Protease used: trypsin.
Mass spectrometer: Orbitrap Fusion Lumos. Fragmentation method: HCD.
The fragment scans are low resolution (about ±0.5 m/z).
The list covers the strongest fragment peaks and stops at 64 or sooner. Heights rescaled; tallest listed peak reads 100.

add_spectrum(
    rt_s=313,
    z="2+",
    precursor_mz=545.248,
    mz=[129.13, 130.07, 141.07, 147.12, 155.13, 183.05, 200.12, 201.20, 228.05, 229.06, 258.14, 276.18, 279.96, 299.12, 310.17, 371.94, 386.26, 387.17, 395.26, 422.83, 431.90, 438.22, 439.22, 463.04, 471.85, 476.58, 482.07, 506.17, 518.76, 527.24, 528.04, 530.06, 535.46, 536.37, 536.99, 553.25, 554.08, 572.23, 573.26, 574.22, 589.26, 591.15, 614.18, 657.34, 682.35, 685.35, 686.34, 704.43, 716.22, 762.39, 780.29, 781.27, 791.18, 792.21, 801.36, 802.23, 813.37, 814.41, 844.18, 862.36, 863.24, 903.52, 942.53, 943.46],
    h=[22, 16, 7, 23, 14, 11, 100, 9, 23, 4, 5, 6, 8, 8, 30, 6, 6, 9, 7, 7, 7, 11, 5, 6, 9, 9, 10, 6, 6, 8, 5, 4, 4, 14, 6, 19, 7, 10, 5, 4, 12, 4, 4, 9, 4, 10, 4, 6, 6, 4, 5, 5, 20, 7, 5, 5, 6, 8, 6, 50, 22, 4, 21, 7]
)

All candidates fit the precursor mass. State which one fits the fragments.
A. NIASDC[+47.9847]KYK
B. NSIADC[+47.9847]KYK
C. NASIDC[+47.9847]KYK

A, which is NIASDC[+47.9847]KYK. For the b and y ions, the match counts are 14 for A, 9 for B and 9 for C.

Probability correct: 0.90
Peak identities: y(1)-H2O+ = 129.13; y(1)+ = 147.12; a(2)+ = 200.12; b(2)+ = 228.05; b(3)+ = 299.12; y(2)+ = 310.17; b(4)+ = 386.26; y(6)-H2O++ = 387.17; y(3)+ = 438.22; precursor-H2O++ = 536.37; y(4)-NH3+ = 572.23; y(4)-NH3+ isotope = 573.26; y(4)+ = 589.26; y(5)+ = 704.43; b(7)-H2O+ = 762.39; b(7)+ = 780.29; y(6)+ = 791.18; y(6)+ isotope = 792.21; y(7)+ = 862.36; y(7)+ isotope = 863.24